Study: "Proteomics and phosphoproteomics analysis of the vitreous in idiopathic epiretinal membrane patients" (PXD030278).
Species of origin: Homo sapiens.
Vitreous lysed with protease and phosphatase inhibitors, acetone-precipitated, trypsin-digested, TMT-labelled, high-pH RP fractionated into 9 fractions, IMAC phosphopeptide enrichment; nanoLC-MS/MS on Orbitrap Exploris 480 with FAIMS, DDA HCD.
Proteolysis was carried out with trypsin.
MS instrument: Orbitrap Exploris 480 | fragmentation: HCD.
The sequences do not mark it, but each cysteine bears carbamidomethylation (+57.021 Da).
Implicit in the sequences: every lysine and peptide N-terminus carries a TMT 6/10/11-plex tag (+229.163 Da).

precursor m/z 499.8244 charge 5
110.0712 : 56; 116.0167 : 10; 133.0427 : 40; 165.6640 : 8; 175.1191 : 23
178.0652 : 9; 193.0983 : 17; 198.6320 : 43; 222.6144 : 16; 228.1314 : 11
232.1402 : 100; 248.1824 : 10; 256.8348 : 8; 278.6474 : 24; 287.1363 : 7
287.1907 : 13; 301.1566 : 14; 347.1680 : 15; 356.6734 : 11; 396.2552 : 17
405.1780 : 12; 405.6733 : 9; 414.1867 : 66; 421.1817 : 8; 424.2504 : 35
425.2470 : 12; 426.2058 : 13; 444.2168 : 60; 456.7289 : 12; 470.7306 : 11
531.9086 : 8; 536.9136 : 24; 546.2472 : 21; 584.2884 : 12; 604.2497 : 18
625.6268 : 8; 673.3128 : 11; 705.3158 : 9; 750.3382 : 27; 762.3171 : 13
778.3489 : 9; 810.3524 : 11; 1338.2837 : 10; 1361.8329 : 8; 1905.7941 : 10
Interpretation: GHCQDINECRHPGTCPDGR - 0.99
Chemical formula: C95[13C]4H156N35[15N]O34S3
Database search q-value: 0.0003
Protein's organism: Homo sapiens
Observed mass: 2494.086 Da
Fragment assignments:
175.1191,y1
232.1402,y2
347.1680,y3
444.2168,y4
222.6144,y4++
604.2497,y5
762.3171,y7
287.1907,b1
424.2504,b2
356.6734,b4++
414.1867,b5++
470.7306,b6++
750.3382,b10++
546.2472,b11+++
426.2058,y4-H2O
421.1817,y8-H2O++
405.1780,b5-H2O++
405.6733,b5-NH3++
396.2552,a2
110.0712,imm. H
133.0427,imm. C(cam)